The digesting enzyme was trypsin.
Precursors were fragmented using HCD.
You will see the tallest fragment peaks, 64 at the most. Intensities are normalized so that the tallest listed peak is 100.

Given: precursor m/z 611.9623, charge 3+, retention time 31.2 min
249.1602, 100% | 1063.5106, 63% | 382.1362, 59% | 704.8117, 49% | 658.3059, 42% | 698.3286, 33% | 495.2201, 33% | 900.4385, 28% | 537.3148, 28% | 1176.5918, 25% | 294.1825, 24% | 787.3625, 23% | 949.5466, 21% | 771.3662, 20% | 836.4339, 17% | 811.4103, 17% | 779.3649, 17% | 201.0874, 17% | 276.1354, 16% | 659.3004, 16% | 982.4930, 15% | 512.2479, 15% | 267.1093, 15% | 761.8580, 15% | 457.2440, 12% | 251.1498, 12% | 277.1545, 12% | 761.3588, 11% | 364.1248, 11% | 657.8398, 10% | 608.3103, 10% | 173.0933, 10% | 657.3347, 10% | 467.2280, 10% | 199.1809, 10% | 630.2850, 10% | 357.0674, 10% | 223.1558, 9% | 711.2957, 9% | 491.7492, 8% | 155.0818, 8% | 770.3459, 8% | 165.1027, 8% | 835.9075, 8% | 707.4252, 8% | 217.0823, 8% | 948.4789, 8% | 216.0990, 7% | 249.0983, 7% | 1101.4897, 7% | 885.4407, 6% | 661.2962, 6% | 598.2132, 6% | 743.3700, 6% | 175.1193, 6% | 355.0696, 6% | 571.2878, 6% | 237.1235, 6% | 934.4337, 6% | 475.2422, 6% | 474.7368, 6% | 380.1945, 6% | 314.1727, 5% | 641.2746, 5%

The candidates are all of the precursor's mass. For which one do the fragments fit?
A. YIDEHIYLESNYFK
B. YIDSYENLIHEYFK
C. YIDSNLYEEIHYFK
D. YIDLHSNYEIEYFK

Answer: A
b and y ions with a match: 13 for A, 6 for B, 6 for C and 5 for D.

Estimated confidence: high
Peak labels:
249.16  a2
277.15  b2
294.18  y2
364.12  internal DEH-18
380.19  internal EHI
382.14  internal DEH
457.24  y3
495.22  internal IDEH
571.29  y4
657.33  y10^2+
657.84  y10^2+ iso1
743.37  a6
771.37  b6
779.36  y12^2+
787.36  y6
835.91  y13^2+
900.44  y7
934.43  b7
1063.51  y8
1176.59  y9
Apparently also in the isolation window: EALLSEEDHLWSSYR/3 at m/z 612.29, with y1 175.12, b2 201.09, b3 314.17, y4 512.25, y5 698.33, y6 811.41